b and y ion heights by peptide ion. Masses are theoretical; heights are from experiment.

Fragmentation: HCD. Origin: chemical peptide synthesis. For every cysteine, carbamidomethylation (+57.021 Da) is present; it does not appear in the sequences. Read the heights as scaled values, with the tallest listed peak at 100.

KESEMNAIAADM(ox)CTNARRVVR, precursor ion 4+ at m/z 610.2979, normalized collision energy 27
[173.0921, 14][b3²⁺] [175.1190, 28][y1] [258.1448, 14][b2] [395.6736, 14][b7²⁺] [426.8888, 18][y10³⁺] [488.9101, 11][y12³⁺] [512.5892, 30][y13³⁺] [573.9629, 13][y15³⁺]
[639.8295, 17][y10²⁺] [655.6573, 16][y17³⁺] [697.3430, 21][y11²⁺] [698.6716, 11][y18³⁺] [719.3029, 15][b6] [727.6823, 77][y19³⁺] [732.8616, 28][y12²⁺] [768.3801, 100][y13²⁺]
[770.6964, 86][y20³⁺] [790.3400, 48][b7] [824.9221, 18][y14²⁺] [917.4622, 14][y16²⁺] [974.4612, 13][b9]

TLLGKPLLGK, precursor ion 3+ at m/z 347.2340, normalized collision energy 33
[147.1128, 15][y1] [204.1343, 35][y2] [215.1390, 16][b2] [264.1812, 7][y5²⁺] [317.2183, 48][y3] [328.2231, 3][b3] [328.2287, 3][y6²⁺] [356.7394, 4][y7²⁺]
[413.2815, 7][y8²⁺] [430.3024, 13][y4] [527.3552, 100][y5] [655.4501, 7][y6] [712.4716, 32][y7] [825.5557, 2][y8]

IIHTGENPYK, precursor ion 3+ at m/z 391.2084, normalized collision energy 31
[147.1128, 55][y1] [204.1181, 57][y3²⁺] [227.1754, 12][b2] [310.1761, 52][y2] [326.1767, 6][b6²⁺] [364.2343, 35][b3] [383.1981, 9][b7²⁺] [407.2289, 100][y3]
[465.2820, 5][b4] [473.2249, 77][y8²⁺] [521.2719, 51][y4] [522.3035, 15][b5] [529.7669, 27][y9²⁺] [651.3461, 31][b6] [707.3359, 21][y6] [765.3890, 22][b7]
[808.3835, 67][y7]

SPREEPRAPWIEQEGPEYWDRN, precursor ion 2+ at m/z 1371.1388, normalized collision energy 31
[289.1619, 100][y2] [341.1932, 6][b3] [470.2358, 17][b4] [599.2784, 75][b5] [753.3315, 19][y5] [1036.4482, 41][y8] [1072.0032, 7][y17²⁺] [1227.0615, 63][b20²⁺]
[1279.0964, 16][y20²⁺] [1293.5494, 17][y10] [1305.1121, 68][b21²⁺] [1448.7281, 15][b12]

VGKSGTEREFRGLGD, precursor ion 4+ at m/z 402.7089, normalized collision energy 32
[134.0448, 8][y1] [157.0972, 1][b2] [191.0663, 4][y2] [330.1716, 1][b7²⁺] [372.2242, 1][b4] [416.5546, 1][b11³⁺] [435.5617, 1][b12³⁺] [475.2462, 3][y8²⁺]
[484.5794, 2][y13³⁺] [492.2635, 2][b14³⁺] [503.5866, 5][y14³⁺] [517.2729, 1][y5] [539.7675, 2][y9²⁺] [546.2776, 1][b10²⁺] [590.2913, 3][y10²⁺] [618.8020, 14][y11²⁺]
[652.8389, 1][b12²⁺] [662.3180, 100][y12²⁺] [664.3413, 2][y6] [726.3655, 1][y13²⁺] [793.3839, 1][y7]

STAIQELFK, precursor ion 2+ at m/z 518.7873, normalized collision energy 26
[147.1128, 6][y1] [189.0870, 36][b2] [260.1241, 12][b3] [294.1812, 10][y2] [332.6869, 1][y5²⁺] [373.2082, 4][b4] [389.2289, 5][y6²⁺] [407.2653, 5][y3]
[424.7475, 5][y7²⁺] [475.2713, 6][y8²⁺] [501.2667, 2][b5] [536.3079, 11][y4] [630.3093, 1][b6] [664.3665, 47][y5] [743.3934, 1][b7] [777.4505, 45][y6]
[848.4876, 100][y7] [890.4618, 1][b8] [949.5353, 2][y8]

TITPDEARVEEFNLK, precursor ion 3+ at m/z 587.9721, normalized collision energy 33
[147.1128, 33][y1] [215.1390, 83][b2] [260.1969, 24][y2] [316.1867, 16][b3] [374.2398, 9][y3] [517.7851, 1][y8²⁺] [521.3082, 10][y4] [528.2664, 1][b5]
[553.3036, 12][y9²⁺] [617.8250, 21][y10²⁺] [650.3508, 4][y5] [675.3384, 22][y11²⁺] [723.8648, 93][y12²⁺] [774.3887, 100][y13²⁺] [779.3934, 6][y6] [830.9307, 1][y14²⁺]
[878.4618, 2][y7] [1105.6000, 1][y9] [1349.6696, 1][y11]

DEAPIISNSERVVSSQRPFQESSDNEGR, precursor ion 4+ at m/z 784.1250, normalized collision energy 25
[175.1190, 4][y1] [232.1404, 4][y2] [245.0768, 70][b2] [316.1139, 19][b3] [413.1667, 3][b4] [475.2259, 7][y4] [526.2507, 3][b5] [639.3348, 2][b6]
[656.3306, 2][b12²⁺] [764.3170, 2][y7] [765.3634, 5][y20³⁺] [775.3531, 9][y13²⁺] [803.3777, 8][y21³⁺] [818.8691, 2][y14²⁺] [832.3884, 42][y22³⁺] [862.3851, 15][y15²⁺]
[870.0831, 61][y23³⁺] [907.7778, 20][y24³⁺] [911.9194, 2][y16²⁺] [940.1287, 100][y25³⁺] [963.8077, 23][y26³⁺] [1265.5393, 3][y11]

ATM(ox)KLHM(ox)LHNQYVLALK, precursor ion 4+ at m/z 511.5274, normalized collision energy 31
[147.1128, 83][y1] [173.0921, 30][b2] [260.1969, 43][y2] [331.2340, 43][y3] [403.8671, 14][b10³⁺] [423.2040, 5][b7²⁺] [444.3181, 100][y4] [446.5533, 34][b11³⁺]
[500.9077, 18][b12³⁺] [543.3087, 9][y9²⁺] [543.3865, 63][y5] [548.2755, 22][b9²⁺] [575.3274, 14][y14³⁺] [605.2970, 28][b10²⁺] [624.3392, 67][y15³⁺] [658.0217, 39][y16³⁺]
[669.3263, 45][b11²⁺] [673.3685, 20][y11²⁺] [706.4498, 45][y6] [741.8979, 21][y12²⁺] [750.8580, 29][b12²⁺] [798.4399, 6][y13²⁺] [800.3922, 36][b13²⁺] [834.5084, 7][y7]
[856.9342, 21][b14²⁺] [862.4874, 5][y14²⁺] [892.4528, 12][b15²⁺] [948.5513, 7][y8]